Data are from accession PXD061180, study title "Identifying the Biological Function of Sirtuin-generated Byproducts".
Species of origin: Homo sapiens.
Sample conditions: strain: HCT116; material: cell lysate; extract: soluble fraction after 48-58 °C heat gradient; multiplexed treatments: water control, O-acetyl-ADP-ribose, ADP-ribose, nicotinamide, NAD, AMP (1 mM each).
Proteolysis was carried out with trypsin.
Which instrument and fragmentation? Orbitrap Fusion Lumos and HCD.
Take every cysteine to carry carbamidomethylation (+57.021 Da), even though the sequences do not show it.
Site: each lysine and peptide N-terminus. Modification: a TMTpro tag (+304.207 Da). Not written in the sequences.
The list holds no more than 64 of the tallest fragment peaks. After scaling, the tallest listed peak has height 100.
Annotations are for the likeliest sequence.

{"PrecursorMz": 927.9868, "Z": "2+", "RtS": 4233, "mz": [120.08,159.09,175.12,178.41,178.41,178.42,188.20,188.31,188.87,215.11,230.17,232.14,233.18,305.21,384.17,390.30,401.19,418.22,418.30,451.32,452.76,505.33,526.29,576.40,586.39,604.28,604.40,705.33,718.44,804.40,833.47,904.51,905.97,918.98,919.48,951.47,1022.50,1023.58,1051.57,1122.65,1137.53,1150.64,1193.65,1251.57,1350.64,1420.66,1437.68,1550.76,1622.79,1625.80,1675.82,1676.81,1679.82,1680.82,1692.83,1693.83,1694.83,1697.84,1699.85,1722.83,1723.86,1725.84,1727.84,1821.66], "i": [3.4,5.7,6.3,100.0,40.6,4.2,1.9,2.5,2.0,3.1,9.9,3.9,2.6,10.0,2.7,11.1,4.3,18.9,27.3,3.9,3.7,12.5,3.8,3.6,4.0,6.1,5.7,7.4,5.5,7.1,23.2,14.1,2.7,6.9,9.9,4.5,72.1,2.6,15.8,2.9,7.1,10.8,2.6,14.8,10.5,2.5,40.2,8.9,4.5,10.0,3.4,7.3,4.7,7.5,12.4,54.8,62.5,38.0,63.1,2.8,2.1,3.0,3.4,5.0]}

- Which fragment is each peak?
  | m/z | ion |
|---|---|
| 120.08 | Imm-F |
| 159.09 | Imm-W |
| 175.12 | y1 |
| 215.11 | y2-NH3 |
| 232.14 | y2 |
| 305.21 | intact tag |
| 390.30 | a1 |
| 401.19 | y3-NH3 |
| 418.22 | y3 |
| 418.30 | b1 |
| 505.33 | b2 |
| 576.40 | a3 |
| 586.39 | b3-H2O |
| 604.28 | y5 |
| 604.40 | b3 |
| 705.33 | y6 |
| 718.44 | b4 |
| 804.40 | y7 |
| 833.47 | b5 |
| 904.51 | b6 |
| 918.98 | precursor-H2O(2+) |
| 919.48 | precursor-NH3(2+) |
| 951.47 | y8 |
| 1022.50 | y9 |
| 1023.58 | a7 |
| 1051.57 | b7 |
| 1122.65 | a8 |
| 1137.53 | y10 |
| 1150.64 | b8 |
| 1251.57 | y11 |
| 1350.64 | y12 |
| 1420.66 | y13-NH3 |
| 1437.68 | y13 |

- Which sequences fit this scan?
  LSVNDAFVTGEWGR
Match confidence: 99%

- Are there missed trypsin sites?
  None present.

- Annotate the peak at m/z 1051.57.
  m/z 1051.57 is assigned as b7, that is, the first 7 residues (LSVNDAF), charge 1+.

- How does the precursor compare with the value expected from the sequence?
  m/z calculated: 927.9871. Resulting error: -0.3 ppm.

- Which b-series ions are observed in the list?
  b1, b2, b3, b4, b5, b6, b7 and b8.